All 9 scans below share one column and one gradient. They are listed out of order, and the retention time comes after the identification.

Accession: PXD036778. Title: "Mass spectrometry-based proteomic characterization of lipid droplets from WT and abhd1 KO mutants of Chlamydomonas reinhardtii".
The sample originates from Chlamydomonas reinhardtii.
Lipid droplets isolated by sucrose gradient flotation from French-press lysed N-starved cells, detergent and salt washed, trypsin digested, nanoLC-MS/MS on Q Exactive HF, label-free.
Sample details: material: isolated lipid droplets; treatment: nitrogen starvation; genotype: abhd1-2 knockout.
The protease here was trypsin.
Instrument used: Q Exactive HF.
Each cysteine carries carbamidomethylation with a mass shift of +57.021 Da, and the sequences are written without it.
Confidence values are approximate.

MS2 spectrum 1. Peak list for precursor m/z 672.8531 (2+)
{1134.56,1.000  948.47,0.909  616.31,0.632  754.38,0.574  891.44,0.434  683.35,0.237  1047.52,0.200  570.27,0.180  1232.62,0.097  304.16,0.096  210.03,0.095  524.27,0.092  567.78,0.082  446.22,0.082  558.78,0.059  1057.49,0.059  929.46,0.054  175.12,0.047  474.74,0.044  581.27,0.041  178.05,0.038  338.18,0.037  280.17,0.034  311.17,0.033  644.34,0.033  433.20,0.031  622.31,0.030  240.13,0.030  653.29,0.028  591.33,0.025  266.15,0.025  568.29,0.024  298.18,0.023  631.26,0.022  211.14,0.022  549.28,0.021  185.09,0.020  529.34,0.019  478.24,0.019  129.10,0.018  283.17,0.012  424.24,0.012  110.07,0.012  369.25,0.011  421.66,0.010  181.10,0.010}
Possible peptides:
* LPSVGHALHEER	0.99
Ions assigned: 1134.56 y10; 948.47 y8; 616.31 y11²⁺; 754.38 y6; 891.44 y7; 683.35 y5; 1047.52 y9; 570.27 y4; 304.16 y2; 524.27 y9²⁺; 567.78 y10²⁺; 446.22 y7²⁺; 558.78 y10-H2O²⁺; 175.12 y1; 474.74 y8²⁺; 280.17 b3-H2O; 433.20 y3; 591.33 b6; 298.18 b3; 211.14 b2; 549.28 internal PSVGHA; 185.09 internal PS; 478.24 internal PSVGH; 110.07 imm(H)
Eluted at 33.4 min

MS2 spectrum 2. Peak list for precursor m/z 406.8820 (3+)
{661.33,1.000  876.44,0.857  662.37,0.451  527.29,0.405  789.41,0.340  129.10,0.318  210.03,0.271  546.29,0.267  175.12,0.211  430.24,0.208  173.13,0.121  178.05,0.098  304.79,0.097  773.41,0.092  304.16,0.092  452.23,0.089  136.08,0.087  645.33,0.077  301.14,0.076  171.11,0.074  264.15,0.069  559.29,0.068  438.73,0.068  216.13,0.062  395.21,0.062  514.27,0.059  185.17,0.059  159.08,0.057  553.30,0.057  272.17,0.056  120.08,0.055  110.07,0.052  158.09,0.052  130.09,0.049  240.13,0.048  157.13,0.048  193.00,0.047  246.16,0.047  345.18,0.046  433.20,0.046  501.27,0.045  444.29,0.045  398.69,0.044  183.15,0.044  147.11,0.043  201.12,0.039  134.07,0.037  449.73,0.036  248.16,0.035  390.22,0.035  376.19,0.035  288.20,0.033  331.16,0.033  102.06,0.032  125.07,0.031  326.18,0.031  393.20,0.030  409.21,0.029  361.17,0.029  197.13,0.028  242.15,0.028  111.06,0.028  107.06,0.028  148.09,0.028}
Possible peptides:
* TGALSKDLEER	0.99
Ions assigned: 661.33 y5; 876.44 y7; 789.41 y6; 546.29 y4; 175.12 y1; 173.13 internal LS-CO; 304.16 y2; 559.29 y10²⁺; 438.73 y7²⁺; 216.13 internal SK; 395.21 y6²⁺; 159.08 b2; 158.09 y1-NH3; 433.20 y3; 201.12 internal LS; 449.73 b9-NH3²⁺; 331.16 y5²⁺; 102.06 imm(E); 242.15 internal GAL
Eluted at 30.1 min

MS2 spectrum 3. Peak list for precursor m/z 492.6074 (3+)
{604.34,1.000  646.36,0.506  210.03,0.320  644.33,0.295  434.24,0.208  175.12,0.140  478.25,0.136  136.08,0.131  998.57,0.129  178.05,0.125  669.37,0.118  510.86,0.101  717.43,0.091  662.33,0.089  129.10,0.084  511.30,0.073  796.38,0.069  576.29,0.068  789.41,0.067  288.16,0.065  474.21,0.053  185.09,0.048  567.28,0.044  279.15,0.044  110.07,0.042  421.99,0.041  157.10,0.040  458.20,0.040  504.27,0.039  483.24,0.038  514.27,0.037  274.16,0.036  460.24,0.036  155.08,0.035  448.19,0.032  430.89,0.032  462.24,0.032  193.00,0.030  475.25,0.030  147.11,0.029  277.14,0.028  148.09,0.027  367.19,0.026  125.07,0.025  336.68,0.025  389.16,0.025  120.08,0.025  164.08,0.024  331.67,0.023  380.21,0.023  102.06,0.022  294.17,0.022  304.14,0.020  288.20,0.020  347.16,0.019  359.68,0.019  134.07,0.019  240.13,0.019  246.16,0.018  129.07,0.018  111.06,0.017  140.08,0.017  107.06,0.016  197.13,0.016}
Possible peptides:
* SPHRPSPIGLSTAR	0.99
Ions assigned: 604.34 y6; 646.36 y12²⁺; 644.33 b6-H2O; 434.24 y4; 175.12 y1; 478.25 b4; 998.57 y10; 717.43 y7; 662.33 b6; 288.16 b5²⁺; 185.09 b2; 279.15 b5-H2O²⁺; 110.07 imm(H); 157.10 a2; 274.16 y5²⁺; 460.24 b4-H2O; 331.67 b6²⁺; 304.14 b3-H2O; 246.16 y2
Eluted at 29.5 min

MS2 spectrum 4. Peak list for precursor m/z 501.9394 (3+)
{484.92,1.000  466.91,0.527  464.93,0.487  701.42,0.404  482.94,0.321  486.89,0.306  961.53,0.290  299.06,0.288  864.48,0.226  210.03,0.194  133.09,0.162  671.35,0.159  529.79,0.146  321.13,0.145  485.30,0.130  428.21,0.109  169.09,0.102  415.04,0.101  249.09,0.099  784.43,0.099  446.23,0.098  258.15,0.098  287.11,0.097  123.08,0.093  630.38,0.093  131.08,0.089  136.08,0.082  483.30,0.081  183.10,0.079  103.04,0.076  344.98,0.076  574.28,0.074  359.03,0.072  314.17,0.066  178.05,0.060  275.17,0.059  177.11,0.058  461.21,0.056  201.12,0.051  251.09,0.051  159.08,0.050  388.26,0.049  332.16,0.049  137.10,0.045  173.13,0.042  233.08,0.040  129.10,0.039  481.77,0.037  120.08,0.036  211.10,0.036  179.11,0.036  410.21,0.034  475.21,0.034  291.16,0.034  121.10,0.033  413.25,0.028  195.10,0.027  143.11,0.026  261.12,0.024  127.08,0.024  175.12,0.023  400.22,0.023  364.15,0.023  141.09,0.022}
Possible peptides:
* SASLSPPYAELIQK	0.99
Ions assigned: 701.42 y6; 961.53 y8; 864.48 y7; 529.79 y9²⁺; 428.21 b5-H2O; 446.23 b5; 258.15 y2-NH3; 630.38 y5; 131.08 a2; 136.08 imm(Y); 574.28 internal PYAEL; 314.17 internal AEL; 275.17 y2; 461.21 internal PYAE; 159.08 b2; 388.26 y3; 332.16 internal PYA; 129.10 y1-H2O; 364.15 internal YAE
Eluted at 98.9 min

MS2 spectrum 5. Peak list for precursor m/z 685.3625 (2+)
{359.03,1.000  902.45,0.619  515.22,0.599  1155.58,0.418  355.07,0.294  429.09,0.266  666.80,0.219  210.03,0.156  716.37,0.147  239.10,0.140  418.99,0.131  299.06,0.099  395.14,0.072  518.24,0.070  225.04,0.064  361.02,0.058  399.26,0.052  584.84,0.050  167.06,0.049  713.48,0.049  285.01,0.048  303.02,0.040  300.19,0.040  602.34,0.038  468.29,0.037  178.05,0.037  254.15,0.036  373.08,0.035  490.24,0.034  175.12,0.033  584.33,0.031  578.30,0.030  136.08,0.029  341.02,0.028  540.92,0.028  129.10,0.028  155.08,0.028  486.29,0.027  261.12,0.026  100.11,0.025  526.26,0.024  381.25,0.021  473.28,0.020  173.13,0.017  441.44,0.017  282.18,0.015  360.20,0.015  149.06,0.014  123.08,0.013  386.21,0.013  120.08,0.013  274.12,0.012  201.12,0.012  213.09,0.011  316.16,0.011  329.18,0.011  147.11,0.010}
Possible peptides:
* ITPGVWNEIQGR	0.99
Ions assigned: 902.45 y7; 716.37 y6; 468.29 b5; 175.12 y1; 578.30 y10²⁺; 473.28 y4; 360.20 y3
Eluted at 87.3 min

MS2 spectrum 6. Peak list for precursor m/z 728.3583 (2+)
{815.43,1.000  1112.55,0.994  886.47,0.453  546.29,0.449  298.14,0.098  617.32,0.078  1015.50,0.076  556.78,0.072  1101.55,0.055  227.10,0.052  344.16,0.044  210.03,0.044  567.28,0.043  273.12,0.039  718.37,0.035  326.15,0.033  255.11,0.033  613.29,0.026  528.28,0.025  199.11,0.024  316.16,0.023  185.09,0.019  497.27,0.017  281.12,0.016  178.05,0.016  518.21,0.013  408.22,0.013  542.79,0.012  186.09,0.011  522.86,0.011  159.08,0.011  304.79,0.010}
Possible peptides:
* SAGGAPEAPTAPSASGK	0.99
Ions assigned: 815.43 y9; 1112.55 y12; 886.47 y10; 546.29 y6; 298.14 internal APE; 617.32 y7; 1015.50 y11; 556.78 y12²⁺; 227.10 internal PE; 344.16 b5; 567.28 internal PEAPTA; 273.12 b4; 718.37 y8; 326.15 b5-H2O; 255.11 b4-H2O; 528.28 y6-H2O; 199.11 internal PT; 316.16 a5; 185.09 internal PS; 408.22 y9²⁺; 186.09 internal AGG; 159.08 b2
Eluted at 27.6 min

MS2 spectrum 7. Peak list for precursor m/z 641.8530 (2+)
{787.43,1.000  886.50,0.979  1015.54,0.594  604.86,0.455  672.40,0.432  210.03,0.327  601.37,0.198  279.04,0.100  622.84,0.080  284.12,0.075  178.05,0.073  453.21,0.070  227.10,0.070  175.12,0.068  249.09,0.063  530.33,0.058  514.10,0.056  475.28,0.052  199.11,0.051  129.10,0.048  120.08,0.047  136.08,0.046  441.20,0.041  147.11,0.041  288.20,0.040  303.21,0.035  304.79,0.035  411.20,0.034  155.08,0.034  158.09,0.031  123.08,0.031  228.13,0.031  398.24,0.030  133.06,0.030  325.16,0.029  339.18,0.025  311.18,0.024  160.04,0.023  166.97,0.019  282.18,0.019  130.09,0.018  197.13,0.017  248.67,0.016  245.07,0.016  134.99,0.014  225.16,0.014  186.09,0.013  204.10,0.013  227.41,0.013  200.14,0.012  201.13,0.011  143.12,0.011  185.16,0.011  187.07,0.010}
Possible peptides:
* LGPEVDAALELR	0.99
Ions assigned: 787.43 y7; 886.50 y8; 1015.54 y9; 672.40 y6; 601.37 y5; 284.12 internal GPE; 227.10 internal PE; 175.12 y1; 530.33 y4; 199.11 internal PE-CO; 441.20 internal PEVD; 288.20 y2; 155.08 internal GP; 158.09 y1-NH3; 143.12 a2; 187.07 internal DA
Eluted at 97.3 min

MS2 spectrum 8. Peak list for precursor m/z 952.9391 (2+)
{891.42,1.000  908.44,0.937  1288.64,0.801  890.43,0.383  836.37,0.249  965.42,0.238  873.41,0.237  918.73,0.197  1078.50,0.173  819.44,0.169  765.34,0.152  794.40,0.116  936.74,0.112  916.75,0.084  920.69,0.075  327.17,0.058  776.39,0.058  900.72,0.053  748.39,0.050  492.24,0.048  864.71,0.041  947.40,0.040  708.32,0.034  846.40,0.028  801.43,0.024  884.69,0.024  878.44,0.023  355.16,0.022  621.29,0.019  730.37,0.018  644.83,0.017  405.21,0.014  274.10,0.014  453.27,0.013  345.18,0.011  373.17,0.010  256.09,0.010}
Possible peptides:
* ESGVEDPLLEAGSESGGGSK	0.99
Ions assigned: 1288.64 y14; 836.37 y10; 965.42 y11; 1078.50 y12; 765.34 y9; 492.24 y6; 947.40 y11-H2O; 708.32 y8; 355.16 b4-H2O; 621.29 y7; 644.83 y14²⁺; 405.21 y5; 274.10 b3; 453.27 internal PLLE; 345.18 a4; 373.17 b4; 256.09 b3-H2O
Eluted at 71.6 min

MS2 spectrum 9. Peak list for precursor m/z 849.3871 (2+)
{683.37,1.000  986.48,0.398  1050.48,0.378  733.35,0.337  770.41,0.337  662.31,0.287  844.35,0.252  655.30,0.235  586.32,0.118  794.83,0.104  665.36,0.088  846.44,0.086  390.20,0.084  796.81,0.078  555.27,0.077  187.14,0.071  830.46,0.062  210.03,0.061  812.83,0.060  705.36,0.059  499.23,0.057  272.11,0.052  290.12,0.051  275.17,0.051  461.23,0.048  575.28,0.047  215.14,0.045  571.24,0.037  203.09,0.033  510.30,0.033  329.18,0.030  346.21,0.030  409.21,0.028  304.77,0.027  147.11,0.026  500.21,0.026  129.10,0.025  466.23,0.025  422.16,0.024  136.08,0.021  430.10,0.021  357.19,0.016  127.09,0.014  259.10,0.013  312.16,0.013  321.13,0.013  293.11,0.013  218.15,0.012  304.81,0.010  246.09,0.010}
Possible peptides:
* AMSLNMGM[Oxidation]LASNDQAK	0.98
Ions assigned: 986.48 y10-CH4SO; 1050.48 y10; 733.35 y7; 662.31 y6; 846.44 y8; 499.23 b5-H2O; 272.11 b3-H2O; 290.12 b3; 461.23 y4; 575.28 y5; 203.09 b2; 329.18 y3-NH3; 346.21 y3; 147.11 y1; 500.21 b5-NH3; 129.10 y1-H2O; 218.15 y2
Eluted at 78.6 min